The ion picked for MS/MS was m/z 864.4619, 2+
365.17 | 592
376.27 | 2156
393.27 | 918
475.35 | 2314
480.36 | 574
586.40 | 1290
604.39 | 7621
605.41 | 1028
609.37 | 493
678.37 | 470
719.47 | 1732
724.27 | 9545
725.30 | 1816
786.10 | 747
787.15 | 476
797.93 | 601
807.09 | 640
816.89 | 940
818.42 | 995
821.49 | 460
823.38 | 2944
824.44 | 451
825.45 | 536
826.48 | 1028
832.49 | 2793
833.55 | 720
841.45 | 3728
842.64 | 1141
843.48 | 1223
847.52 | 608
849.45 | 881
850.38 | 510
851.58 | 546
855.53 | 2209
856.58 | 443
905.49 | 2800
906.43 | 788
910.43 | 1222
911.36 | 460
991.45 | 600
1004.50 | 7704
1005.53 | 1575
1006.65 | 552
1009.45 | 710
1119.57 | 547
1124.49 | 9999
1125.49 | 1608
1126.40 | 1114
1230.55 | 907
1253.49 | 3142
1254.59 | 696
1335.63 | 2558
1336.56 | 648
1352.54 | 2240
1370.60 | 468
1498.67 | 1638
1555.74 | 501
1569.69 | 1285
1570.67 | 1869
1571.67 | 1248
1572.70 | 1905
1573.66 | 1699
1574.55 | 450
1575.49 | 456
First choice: [TMT6plex]-YST[Formyl]DVSVDEVK[TMT6plex]
Est. probability: 75%
Other contenders: [TMT6plex]-YS[Formyl]TDVSVDEVK[TMT6plex] [15%]
Positional isomers that this scan does not fully resolve.
Protein: Glutamate dehydrogenase 1, mitochondrial (Glud1, P26443) | Protein positions: 152-162 | Measured neutral mass: 1726.909 Da
Peak identities (best match): 376.27 [y1] | 475.35 [y2] | 604.39 [y3] | 719.47 [y4] | 818.42 [y5] | 905.49 [y6] | 1004.50 [y7] | 1119.57 [y8] | 1335.63 [y10] | 393.27 [b1] | 480.36 [b2] | 609.37 [b3] | 724.27 [b4] | 823.38 [b5] | 910.43 [b6] | 1009.45 [b7] | 1124.49 [b8] | 1253.49 [b9] | 1352.54 [b10] | 586.40 [y3-H2O] | 1230.55 [y9-H2O] | 991.45 [b7-H2O] | 365.17 [a1] | 855.53 [parent-H2O^2+] | 605.41 [y3 isotope] | 725.30 [b4 isotope] | 824.44 [b5 isotope] | 906.43 [y6 isotope] | 911.36 [b6 isotope] | 1005.53 [y7 isotope] | 1125.49 [b8 isotope] | 1254.59 [b9 isotope] | 1336.56 [y10 isotope]

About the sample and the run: Sample species: Mus musculus. Tissue homogenized with TCEP and iodoacetamide or NEM alkylation, LysC/trypsin digestion, C18 SPE; nanoLC C18 180 min gradient, data-dependent MS/MS on Orbitrap (Fusion/Velos), some experiments with TMT SPS-MS3 quantitation. The peptides result from digestion with trypsin. The fragmentation method was CID, and the measurements were made on LTQ Orbitrap Velos. MS2 resolution: low (0.5 m/z tolerance).